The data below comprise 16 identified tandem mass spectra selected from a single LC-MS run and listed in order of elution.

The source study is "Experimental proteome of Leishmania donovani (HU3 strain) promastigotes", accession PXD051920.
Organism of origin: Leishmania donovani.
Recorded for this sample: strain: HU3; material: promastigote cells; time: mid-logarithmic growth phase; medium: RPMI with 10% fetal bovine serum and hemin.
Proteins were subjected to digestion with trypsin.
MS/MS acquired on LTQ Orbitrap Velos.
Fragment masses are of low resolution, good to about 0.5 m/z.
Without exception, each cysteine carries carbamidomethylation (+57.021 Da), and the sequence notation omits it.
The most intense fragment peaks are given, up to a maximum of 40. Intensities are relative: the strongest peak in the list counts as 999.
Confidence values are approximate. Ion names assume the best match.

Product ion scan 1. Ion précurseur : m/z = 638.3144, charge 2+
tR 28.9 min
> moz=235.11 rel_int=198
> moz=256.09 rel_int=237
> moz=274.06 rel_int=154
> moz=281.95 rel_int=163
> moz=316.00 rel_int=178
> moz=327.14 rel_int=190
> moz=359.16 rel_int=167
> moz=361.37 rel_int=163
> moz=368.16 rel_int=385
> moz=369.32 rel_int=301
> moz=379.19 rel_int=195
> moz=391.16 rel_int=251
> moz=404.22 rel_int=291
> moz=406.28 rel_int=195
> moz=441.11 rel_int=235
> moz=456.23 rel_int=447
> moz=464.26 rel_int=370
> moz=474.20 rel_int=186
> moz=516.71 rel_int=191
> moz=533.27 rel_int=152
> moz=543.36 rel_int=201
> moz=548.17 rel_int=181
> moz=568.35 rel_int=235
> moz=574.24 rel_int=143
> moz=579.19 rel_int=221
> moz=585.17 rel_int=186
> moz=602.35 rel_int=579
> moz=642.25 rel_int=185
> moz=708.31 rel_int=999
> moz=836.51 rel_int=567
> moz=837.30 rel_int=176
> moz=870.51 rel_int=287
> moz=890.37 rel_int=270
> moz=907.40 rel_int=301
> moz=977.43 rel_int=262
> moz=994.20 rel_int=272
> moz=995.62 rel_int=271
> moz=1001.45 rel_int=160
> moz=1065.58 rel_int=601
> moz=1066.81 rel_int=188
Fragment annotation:
406.28,y3 +ACR
708.31,y6 +SSQ
836.51,y7 +Q
907.40,y8 +A
1065.58,y10 +AS
533.27,y10^2+
568.35,b6
870.51,b9 +SSQ
977.43,y9-17
Interpretation: LPASAQSSQACR, 99%

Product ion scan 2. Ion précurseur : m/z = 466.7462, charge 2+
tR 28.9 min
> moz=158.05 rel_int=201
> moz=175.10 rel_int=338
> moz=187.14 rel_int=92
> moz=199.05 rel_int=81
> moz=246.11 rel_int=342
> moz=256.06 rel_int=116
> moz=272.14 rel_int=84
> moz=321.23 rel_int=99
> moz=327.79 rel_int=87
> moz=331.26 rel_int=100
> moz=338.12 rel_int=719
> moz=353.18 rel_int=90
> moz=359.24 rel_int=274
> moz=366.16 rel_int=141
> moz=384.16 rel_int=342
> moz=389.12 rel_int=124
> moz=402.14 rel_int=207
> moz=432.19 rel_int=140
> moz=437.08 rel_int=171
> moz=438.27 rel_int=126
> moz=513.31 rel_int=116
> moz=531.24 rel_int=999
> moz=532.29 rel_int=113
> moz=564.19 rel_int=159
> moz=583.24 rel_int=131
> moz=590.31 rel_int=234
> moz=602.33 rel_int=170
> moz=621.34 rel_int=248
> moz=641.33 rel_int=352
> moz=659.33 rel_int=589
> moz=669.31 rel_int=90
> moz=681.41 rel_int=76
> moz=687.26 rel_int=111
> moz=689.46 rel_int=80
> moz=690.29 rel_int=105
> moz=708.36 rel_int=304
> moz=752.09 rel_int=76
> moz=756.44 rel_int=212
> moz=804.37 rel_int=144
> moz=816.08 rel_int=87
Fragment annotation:
175.10,y1 +R
359.24,y3 +LA
531.24,y5 +AT
602.33,y6 +A
659.33,y7 +G
402.14,b5
687.26,b8 +ATL
158.05,y1-17
513.31,y5-18
256.06,b3-18
384.16,b5-18
669.31,b8-18
246.11,y2 or a3
532.29,y5 M+1
Interpretation: GSEGAATLAR, 99%

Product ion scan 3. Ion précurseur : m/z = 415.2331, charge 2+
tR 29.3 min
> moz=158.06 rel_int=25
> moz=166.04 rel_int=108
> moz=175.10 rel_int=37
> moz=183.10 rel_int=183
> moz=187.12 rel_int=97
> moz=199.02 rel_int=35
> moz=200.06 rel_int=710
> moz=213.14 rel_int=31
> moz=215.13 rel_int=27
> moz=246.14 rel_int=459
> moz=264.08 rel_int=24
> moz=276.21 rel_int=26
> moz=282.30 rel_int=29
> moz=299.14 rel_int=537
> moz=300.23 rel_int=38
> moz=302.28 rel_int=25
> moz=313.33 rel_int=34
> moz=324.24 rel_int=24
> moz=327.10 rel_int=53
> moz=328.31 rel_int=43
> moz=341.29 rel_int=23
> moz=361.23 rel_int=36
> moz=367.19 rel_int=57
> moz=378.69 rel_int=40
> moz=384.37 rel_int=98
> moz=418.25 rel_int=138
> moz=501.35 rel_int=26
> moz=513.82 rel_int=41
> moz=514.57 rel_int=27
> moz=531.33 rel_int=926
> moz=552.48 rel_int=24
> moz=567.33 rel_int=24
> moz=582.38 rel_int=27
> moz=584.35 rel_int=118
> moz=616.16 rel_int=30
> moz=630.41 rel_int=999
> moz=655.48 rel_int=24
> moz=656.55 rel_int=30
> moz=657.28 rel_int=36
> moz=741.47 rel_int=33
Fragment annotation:
175.10,y1 +R
246.14,y2 +A
361.23,y3 +D
418.25,y4 +G
531.33,y5 +L
630.41,y6 +V
200.06,b2 +AQ
299.14,b3 +V
584.35,b6 +LGD
655.48,b7 +A
158.06,y1-17
741.47,y7-17
183.10,b2-17
282.30,b3-17
567.33,b6-17
384.37,a4
Interpretation: AQVLGDAR, 99%

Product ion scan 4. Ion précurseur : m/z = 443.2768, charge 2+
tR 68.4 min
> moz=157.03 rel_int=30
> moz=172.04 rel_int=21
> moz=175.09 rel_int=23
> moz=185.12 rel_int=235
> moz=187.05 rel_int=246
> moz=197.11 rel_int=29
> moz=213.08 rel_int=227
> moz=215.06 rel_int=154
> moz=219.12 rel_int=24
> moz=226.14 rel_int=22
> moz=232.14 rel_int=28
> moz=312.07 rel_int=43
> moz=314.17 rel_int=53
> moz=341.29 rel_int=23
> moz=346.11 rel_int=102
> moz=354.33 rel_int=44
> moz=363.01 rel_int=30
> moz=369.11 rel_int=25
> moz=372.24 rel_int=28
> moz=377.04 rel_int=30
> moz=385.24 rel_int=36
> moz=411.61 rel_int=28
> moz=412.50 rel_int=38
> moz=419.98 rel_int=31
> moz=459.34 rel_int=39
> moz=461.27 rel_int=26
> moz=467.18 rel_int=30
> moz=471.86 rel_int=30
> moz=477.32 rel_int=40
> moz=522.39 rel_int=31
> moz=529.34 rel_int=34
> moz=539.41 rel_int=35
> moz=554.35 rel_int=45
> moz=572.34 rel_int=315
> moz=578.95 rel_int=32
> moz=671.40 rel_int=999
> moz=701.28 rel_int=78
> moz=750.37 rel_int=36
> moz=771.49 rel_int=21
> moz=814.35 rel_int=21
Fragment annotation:
372.24,y3 +QPK
572.34,y5 +SL
671.40,y6 +V
215.06,b2 +TL
314.17,b3 +V
226.14,y2-18
554.35,y5-18
197.11,b2-18
187.05,a2
Interpretation: TLVSLQPK, 90%

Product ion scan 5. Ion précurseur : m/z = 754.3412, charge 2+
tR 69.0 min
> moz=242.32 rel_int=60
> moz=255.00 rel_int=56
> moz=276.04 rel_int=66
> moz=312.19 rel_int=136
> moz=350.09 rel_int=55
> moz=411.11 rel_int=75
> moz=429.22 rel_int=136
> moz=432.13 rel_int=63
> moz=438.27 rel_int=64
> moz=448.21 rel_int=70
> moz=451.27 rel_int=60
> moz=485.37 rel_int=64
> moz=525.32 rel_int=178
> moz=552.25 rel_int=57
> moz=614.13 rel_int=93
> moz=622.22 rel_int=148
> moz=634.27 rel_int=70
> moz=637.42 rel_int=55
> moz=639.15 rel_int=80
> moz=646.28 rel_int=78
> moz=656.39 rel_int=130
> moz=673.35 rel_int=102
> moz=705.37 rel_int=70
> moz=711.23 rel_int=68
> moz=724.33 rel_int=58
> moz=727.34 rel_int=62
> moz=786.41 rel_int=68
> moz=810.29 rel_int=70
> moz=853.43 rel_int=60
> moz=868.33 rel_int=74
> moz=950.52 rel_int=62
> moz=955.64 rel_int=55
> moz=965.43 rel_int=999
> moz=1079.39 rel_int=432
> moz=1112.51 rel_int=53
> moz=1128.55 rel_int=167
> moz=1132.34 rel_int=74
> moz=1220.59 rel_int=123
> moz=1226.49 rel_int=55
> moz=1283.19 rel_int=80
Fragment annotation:
448.21,y4
634.27,y6 +DA
705.37,y7 +A
868.33,y8 +Y
965.43,y9 +P
1079.39,y10 +N
429.22,b4
312.19,b3-18
411.11,b4-18
525.32,b5-18
622.22,b6-18
786.41,b7-17
Interpretation: EEAVNPYADAASDR, 90%

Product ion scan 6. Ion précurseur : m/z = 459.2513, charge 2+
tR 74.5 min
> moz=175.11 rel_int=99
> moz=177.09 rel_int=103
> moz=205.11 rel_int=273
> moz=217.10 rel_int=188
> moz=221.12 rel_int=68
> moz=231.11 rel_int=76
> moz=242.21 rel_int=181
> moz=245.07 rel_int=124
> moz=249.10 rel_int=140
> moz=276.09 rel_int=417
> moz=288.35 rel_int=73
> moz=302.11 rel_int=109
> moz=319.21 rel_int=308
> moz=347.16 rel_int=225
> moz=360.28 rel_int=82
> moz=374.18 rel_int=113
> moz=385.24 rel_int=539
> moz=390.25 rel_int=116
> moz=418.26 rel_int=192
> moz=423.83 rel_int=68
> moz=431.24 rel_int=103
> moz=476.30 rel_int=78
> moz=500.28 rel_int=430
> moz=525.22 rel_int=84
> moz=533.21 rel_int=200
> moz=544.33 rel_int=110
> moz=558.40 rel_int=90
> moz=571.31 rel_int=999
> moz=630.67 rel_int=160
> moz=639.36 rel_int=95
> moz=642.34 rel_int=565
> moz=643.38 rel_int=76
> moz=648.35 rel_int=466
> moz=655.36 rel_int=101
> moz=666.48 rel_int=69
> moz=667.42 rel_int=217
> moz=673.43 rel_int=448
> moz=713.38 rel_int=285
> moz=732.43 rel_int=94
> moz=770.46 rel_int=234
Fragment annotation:
175.11,y1 +R
288.35,y2 +L
385.24,y3 +P
500.28,y4 +D
571.31,y5 +A
642.34,y6 +A
713.38,y7 +A
770.46,y8 +G
205.11,b2 +FG
276.09,b3 +A
347.16,b4 +A
418.26,b5 +A
533.21,b6 +D
177.09,a2
390.25,a5
643.38,y6 M+1
Interpretation: FGAAADPLR, 99%

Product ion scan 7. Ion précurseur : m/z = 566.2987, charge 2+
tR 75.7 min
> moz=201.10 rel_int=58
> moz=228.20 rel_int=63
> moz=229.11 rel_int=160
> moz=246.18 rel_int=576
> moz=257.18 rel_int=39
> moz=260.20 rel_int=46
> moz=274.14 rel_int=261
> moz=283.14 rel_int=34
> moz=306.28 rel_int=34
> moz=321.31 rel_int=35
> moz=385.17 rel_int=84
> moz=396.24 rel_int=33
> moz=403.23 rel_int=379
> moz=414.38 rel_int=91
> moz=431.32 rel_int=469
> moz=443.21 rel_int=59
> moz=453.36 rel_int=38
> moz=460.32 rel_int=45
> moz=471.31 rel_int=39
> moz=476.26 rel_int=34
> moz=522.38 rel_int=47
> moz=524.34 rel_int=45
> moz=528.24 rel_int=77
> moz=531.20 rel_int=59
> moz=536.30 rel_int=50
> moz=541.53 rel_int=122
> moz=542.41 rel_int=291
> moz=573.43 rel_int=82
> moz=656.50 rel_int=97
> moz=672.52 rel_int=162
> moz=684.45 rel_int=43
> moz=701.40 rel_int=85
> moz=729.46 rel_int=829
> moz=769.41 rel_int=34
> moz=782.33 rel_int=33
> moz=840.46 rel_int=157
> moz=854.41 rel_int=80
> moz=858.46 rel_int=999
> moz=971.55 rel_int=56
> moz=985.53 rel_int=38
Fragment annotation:
260.20,y2 +IK
431.32,y4 +GN
672.52,y6 +LQ
729.46,y7 +G
858.46,y8 +E
971.55,y9 +L
274.14,b2 +CL
403.23,b3 +E
460.32,b4 +G
573.43,b5 +L
701.40,b6 +Q
985.53,b9 +GNI
414.38,y4-17
542.41,y5-17
840.46,y8-18
257.18,b2-17
385.17,b3-18
443.21,b4-17
684.45,b6-17
854.41,b8-18
246.18,a2
Interpretation: CLEGLQGNIK, 99%

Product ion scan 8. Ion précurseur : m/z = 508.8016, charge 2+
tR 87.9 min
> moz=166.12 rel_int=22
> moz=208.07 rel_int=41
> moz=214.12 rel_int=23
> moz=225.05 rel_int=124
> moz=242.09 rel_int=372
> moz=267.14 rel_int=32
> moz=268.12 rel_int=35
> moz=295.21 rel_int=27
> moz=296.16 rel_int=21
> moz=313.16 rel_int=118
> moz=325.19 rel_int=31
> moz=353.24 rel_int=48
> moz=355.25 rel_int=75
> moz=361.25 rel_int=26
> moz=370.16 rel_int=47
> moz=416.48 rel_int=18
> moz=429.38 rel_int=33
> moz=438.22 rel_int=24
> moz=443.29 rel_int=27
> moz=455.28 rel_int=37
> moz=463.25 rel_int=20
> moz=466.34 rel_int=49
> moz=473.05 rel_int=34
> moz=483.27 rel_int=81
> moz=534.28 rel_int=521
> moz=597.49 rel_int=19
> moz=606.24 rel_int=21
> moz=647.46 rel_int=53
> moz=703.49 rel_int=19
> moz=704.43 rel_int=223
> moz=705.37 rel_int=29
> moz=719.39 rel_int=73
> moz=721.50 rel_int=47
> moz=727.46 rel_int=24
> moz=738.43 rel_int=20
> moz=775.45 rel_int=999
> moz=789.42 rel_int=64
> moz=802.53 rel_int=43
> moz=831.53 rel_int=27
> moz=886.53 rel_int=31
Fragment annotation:
534.28,y4
647.46,y5 +L
704.43,y6 +G
775.45,y7 +A
242.09,b2 +IQ
313.16,b3 +A
370.16,b4 +G
483.27,b5 +L
886.53,y8-17
225.05,b2-17
295.21,b3-18
466.34,b5-17
214.12,a2
455.28,a5
705.37,y6 M+1
Interpretation: IQAGLPVYR, 99%

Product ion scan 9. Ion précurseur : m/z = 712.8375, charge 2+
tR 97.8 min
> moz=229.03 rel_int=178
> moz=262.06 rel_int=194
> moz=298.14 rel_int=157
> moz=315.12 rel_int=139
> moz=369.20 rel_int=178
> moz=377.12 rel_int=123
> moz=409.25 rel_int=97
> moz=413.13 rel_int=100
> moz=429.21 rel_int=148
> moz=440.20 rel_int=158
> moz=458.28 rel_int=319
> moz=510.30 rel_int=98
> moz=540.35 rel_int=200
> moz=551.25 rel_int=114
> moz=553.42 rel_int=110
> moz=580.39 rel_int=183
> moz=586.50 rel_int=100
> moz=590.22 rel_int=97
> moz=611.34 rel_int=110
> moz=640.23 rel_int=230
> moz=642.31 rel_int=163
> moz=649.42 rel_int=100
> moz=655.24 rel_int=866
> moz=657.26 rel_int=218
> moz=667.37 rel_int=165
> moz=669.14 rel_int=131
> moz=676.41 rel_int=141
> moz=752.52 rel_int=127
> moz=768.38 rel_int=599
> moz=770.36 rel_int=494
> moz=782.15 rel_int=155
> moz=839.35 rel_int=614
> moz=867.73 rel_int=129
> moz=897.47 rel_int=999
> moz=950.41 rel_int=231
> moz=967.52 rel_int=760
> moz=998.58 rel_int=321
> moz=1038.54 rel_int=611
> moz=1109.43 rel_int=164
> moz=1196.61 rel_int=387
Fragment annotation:
262.06,y2 +DK
377.12,y3 +D
540.35,y4 +Y
655.24,y5 +D
768.38,y6 +I
839.35,y7 +A
967.52,y8 +Q
1038.54,y9 +A
1109.43,y10 +A
1196.61,y11 +S
229.03,b2 +DL
458.28,b5 +SAA
586.50,b6 +Q
657.26,b7 +A
770.36,b8 +I
950.41,y8-17
298.14,b3-18
369.20,b4-18
440.20,b5-18
640.23,b7-17
752.52,b8-18
Interpretation: DLSAAQAIDYDDK, 99%

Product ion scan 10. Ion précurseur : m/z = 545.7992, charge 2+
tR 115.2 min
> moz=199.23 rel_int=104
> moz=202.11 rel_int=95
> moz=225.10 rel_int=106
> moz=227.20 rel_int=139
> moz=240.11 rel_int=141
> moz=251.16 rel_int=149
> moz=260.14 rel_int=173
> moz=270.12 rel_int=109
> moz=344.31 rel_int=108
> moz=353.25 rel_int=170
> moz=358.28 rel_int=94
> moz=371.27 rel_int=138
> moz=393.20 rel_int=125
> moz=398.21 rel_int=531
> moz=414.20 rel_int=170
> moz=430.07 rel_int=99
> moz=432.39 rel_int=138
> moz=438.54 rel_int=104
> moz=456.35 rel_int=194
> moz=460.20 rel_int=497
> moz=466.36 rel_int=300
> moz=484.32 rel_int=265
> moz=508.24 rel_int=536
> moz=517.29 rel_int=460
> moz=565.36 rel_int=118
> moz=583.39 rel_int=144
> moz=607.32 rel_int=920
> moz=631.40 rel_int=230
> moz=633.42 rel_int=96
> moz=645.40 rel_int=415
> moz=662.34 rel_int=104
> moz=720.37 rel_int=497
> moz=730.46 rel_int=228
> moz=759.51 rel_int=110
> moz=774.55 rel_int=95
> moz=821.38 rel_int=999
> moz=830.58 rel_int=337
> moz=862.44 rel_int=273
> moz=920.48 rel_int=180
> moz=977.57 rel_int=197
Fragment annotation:
393.20,y3 +MDK
508.24,y4 +D
607.32,y5 +V
720.37,y6 +L
821.38,y7 +T
920.48,y8 +V
977.57,y9 +G
270.12,b3 +LGV
371.27,b4 +T
484.32,b5 +L
583.39,b6 +V
353.25,b4-18
466.36,b5-18
565.36,b6-18
456.35,a5
Interpretation: LGVTLVDMDK, 99%

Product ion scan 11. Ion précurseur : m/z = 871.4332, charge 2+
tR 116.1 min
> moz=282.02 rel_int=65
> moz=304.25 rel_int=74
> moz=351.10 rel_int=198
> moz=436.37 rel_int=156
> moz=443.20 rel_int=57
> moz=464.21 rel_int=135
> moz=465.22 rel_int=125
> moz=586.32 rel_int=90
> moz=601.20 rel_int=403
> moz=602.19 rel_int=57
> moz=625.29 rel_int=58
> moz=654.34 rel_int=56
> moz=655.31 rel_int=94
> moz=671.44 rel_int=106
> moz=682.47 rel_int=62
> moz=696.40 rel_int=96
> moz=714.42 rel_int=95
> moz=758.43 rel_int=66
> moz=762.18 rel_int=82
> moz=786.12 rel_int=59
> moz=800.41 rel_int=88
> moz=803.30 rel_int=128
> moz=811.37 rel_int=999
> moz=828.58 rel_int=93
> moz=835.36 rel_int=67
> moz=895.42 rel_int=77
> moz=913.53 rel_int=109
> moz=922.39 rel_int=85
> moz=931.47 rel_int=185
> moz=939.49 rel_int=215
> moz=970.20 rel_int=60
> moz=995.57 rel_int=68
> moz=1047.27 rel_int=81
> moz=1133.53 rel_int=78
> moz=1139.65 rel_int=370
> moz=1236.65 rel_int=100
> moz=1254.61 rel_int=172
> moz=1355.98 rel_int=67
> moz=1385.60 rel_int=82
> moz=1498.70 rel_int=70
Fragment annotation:
304.25,y2 +ER
601.20,y5 +PAE
714.42,y6 +L
811.37,y7 +P
939.49,y8 +Q
1139.65,y10 +SL
1254.61,y11 +D
1385.60,y12 +M
803.30,b7
931.47,b8 +Q
696.40,y6-18
922.39,y8-17
1236.65,y11-18
586.32,b5-17
913.53,b8-18
602.19,y5 M+1
Interpretation: QEVMDSLQPLPAEER, 99%

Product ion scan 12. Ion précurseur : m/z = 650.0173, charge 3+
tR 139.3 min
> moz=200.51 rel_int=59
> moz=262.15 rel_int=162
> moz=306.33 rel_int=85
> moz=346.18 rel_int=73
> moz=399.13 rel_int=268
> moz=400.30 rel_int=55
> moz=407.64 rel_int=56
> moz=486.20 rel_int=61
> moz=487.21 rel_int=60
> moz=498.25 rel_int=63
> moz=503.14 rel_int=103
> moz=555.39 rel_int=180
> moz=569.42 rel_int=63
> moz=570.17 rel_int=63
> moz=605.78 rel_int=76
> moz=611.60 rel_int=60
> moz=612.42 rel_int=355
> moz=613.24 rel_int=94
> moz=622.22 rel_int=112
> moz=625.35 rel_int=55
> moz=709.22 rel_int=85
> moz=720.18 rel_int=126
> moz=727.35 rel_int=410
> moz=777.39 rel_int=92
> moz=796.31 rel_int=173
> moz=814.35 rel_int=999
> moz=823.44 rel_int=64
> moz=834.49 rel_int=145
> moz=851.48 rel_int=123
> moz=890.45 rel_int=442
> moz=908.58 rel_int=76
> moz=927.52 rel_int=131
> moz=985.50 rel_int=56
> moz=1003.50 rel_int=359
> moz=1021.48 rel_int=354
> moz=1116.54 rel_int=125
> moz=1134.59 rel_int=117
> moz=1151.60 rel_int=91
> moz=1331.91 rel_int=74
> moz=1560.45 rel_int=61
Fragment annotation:
262.15,y2 +SR
399.13,y3 +H
498.25,y4 +V
555.39,y5 +G
612.42,y6 +G
727.35,y7 +D
814.35,y8 +S
407.64,y8^2+
927.52,y9 +L
605.78,y12^2+ +IGL
625.35,b6
851.48,b8 +LI
908.58,b9 +G
1021.48,b10 +L
1134.59,b11 +L
611.60,b12^2+ +S
709.22,y7-18
796.31,y8-18
720.18,b7-18
890.45,b9-18
1003.50,b10-18
1116.54,b11-18
823.44,a8
400.30,y3 M+1
613.24,y6 M+1
Interpretation: EGSTLHLIGLLSDGGVHSR, 99%

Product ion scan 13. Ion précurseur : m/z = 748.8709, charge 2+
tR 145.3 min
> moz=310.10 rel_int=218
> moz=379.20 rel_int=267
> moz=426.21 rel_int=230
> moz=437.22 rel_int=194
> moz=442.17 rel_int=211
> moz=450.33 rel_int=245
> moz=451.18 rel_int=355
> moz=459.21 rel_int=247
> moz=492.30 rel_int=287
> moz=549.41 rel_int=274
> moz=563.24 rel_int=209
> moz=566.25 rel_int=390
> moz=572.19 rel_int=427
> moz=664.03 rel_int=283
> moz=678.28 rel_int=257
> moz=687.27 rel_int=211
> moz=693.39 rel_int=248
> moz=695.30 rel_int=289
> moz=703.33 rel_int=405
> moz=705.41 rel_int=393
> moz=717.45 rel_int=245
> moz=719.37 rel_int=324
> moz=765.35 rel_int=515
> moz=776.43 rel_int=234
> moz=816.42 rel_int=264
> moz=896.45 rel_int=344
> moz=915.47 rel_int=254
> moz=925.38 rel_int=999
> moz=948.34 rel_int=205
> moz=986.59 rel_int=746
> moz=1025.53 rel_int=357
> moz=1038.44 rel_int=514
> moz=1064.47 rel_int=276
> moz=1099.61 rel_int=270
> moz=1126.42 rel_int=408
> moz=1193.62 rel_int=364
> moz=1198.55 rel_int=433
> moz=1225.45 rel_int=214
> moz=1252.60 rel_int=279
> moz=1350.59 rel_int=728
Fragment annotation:
450.33,y4
549.41,y5 +V
678.28,y6 +E
765.35,y7 +S
925.38,y8 +C
1038.44,y9 +L
1198.55,y10 +C
664.03,y11^2+ +Q
459.21,b4
572.19,b5 +L
948.34,b8 +CSE
1350.59,b12
442.17,b4-17
Interpretation: GIQCLCSEVFGVK, 99%

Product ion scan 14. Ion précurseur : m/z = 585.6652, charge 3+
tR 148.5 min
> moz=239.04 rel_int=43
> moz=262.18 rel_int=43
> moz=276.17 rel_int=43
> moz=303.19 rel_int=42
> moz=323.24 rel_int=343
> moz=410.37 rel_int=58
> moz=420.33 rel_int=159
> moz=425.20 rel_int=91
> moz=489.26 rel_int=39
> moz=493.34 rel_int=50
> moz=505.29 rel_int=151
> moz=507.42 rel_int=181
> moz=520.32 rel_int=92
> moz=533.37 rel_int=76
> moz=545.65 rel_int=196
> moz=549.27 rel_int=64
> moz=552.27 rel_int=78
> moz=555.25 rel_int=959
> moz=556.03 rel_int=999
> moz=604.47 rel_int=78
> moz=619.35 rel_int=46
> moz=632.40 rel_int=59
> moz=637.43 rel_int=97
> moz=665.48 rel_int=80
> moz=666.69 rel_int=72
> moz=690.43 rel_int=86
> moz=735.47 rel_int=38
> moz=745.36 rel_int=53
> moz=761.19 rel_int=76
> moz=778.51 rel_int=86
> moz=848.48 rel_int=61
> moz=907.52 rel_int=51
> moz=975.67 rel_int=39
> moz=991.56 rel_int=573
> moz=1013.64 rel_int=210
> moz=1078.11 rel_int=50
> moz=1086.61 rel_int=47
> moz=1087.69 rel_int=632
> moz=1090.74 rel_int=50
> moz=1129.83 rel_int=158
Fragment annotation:
276.17,y2 +EK
552.27,y4 +YL
665.48,y5 +L
778.51,y6 +L
907.52,y7 +E
735.47,b7
848.48,b8 +L
425.20,b8^2+
489.26,b9^2+ +E
1090.74,b10 +L
545.65,b10^2+
520.32,b5-17
Interpretation: AINHTPTLELLYLEK, 90%

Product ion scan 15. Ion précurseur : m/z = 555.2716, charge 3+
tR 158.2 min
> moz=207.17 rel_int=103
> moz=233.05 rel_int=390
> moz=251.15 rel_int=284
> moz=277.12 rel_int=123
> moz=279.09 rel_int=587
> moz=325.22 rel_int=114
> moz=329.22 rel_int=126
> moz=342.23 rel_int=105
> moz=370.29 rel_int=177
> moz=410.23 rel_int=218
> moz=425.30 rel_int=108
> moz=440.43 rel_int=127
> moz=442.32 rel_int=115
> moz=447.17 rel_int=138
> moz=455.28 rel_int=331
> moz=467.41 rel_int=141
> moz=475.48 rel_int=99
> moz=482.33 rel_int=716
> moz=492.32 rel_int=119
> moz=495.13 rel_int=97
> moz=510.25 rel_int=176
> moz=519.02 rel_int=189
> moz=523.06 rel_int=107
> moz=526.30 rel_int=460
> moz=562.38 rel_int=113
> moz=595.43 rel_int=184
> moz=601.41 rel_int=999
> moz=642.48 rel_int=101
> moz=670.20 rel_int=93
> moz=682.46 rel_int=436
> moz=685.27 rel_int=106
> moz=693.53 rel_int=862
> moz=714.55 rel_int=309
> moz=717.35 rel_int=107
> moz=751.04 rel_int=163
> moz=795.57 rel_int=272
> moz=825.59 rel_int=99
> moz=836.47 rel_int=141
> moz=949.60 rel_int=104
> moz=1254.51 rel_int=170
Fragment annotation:
425.30,y3 +IHR
482.33,y4 +G
595.43,y5 +L
682.46,y6 +S
795.57,y7 +L
562.38,y10^2+ +NDV
693.53,y12^2+ +MM
751.04,y13^2+ +D
279.09,b2 +YD
410.23,b3 +M
526.30,b9-18^2+
251.15,a2
Interpretation: YDMMNDVLSLGIHR, 99%

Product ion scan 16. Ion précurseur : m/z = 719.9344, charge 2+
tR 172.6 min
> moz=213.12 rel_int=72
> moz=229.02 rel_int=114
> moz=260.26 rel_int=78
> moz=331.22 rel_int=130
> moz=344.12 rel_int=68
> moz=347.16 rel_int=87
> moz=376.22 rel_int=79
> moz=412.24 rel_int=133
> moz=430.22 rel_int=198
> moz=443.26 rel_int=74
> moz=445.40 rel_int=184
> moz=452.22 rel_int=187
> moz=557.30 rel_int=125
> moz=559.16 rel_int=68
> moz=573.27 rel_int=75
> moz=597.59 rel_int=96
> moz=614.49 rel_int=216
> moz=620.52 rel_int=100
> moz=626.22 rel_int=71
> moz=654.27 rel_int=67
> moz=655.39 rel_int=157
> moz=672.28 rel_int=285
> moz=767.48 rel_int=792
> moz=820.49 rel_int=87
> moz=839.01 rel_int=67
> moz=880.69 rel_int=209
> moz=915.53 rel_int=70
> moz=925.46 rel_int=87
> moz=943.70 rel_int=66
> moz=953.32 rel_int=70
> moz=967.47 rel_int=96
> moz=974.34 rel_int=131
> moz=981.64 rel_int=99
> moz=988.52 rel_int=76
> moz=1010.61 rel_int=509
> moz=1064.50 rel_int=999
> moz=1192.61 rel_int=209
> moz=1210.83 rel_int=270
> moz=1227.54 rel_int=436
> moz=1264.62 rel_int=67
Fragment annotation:
260.26,y2 +LK
557.30,y5 +ALL
767.48,y7 +PL
880.69,y8 +L
981.64,y9 +T
1210.83,y11 +DN
229.02,b2 +VE
344.12,b3 +D
559.16,b5 +NT
672.28,b6 +L
953.32,b9 +PLA
1192.61,y11-18
654.27,b6-18
655.39,b6-17
430.22,a4
925.46,a9
1264.62,a12
Interpretation: VEDNTLPLALLLK, 99%